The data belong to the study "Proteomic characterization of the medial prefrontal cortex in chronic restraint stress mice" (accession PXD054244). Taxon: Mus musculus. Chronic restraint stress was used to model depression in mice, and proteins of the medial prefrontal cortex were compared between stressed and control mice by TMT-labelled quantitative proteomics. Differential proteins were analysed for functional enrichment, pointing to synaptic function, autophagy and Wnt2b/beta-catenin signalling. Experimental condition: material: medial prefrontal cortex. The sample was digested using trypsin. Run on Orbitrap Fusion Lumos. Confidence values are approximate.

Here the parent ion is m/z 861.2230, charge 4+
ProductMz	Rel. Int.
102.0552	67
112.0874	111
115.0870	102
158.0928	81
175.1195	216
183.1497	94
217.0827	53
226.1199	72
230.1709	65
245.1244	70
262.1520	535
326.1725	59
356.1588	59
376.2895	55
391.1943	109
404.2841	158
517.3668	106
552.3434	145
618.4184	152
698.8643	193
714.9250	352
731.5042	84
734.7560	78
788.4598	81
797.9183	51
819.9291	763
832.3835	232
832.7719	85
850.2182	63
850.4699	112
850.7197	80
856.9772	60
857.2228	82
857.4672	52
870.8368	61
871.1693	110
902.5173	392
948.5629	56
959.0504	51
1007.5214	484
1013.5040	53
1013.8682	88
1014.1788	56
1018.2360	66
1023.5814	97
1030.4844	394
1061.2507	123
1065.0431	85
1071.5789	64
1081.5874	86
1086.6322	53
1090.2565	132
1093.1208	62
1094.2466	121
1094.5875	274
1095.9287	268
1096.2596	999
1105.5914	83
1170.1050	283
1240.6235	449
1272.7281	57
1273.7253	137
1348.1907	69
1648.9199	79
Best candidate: (+304.21)-VLTLSERPLDFLDLERPLPTPQSEESR - 99%
Molecular formula: C146[13C]7H250N38[15N]2O49 | Calculated mass: 3440.8476 Da | Precursor mass error: +4.4 ppm | Intensity explained: 62% | Backbone bonds with an ion: 17 of 26 | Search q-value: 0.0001 | Source protein: Mitochondrial fission factor (Mff, Q6PCP5) | Taxon: Mus musculus | Precursor neutral mass: 3440.863 Da | Stretches of unproven order: S5-R7, P8-L9, L12-D13, P17-L18, P19-T20, P21-E24
Peak labels: 102.0552 imm(E) | 112.0874 imm(R-NH3) | 158.0928 y1-NH3+ | 175.1195 y1+ | 217.0827 internal-SE | 226.1199 internal-PQ | 245.1244 y2-NH3+ | 262.1520 y2+ | 326.1725 internal-PLD | 376.2895 a1+ | 391.1943 y3+ | 404.2841 b1+ | 517.3668 b2+ | 552.3434 b7++ | 618.4184 b3+ | 698.8643 y12++ | 714.9250 b10++ | 731.5042 b4+ | 734.7560 b16+++ | 788.4598 b11++ | 819.9291 y14++ | 832.3835 y7+ | 870.8368 b20+++ | 871.1693 b20+++ M+1 | 902.5173 b13++ | 959.0504 b14++ | 1007.5214 y17++ | 1023.5814 b15++ | 1030.4844 y9+ | 1065.0431 y18++ | 1093.1208 b16-NH3++ | 1170.1050 y20++ | 1240.6235 y11+